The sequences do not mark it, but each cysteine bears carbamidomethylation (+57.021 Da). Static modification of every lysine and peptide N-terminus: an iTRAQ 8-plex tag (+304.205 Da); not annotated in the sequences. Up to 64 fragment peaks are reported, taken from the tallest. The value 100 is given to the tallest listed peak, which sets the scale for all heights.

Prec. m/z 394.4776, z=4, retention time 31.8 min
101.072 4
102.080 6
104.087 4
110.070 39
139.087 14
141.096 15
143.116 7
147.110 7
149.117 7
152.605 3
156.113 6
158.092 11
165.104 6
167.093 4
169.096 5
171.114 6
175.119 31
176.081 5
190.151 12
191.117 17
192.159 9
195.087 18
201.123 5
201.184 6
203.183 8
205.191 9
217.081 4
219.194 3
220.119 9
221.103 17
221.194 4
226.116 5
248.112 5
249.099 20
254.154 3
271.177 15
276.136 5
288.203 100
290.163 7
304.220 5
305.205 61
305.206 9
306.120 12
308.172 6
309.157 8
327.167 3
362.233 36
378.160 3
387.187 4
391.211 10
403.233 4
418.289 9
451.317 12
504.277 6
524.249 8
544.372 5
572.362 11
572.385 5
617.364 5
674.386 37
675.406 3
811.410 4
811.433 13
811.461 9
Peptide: IAFQHGITDLR, probability 0.99
Modifications: only the fixed ones
Molecular formula: C64[13C]7H115N20[15N]O19
Monoisotopic mass: 1573.8883 Da
Error: -4.5 ppm
Explained intensity: 38%
Backbone bonds with an ion: 8 of 10
Protein match: Myosin binding protein C3 (MYBPC3, A0ABI7YZK1)
Protein positions: 334-344
Measured neutral mass: 1573.881 Da
Assigned peaks:
| m/z | ion |
|---|---|
| 175.119 | y1 |
| 288.203 | y2 |
| 403.233 | y3 |
| 504.277 | y4 |
| 617.364 | y5 |
| 674.386 | y6 |
| 811.433 | y7 |
| 418.289 | b1 |
| 158.092 | y1-NH3 |
| 271.177 | y2-NH3 |
| 308.172 | internal HGI |
| 387.187 | internal GITD |
| 101.072 | imm. Q |
| 110.070 | imm. H |

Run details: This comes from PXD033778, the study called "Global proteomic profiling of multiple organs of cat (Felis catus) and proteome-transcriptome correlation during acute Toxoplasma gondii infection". The sample was taken from Felis catus. Conditions of this sample: time: 7 days post-infection. Proteolysis was carried out with trypsin. Instrument of acquisition: TripleTOF 5600.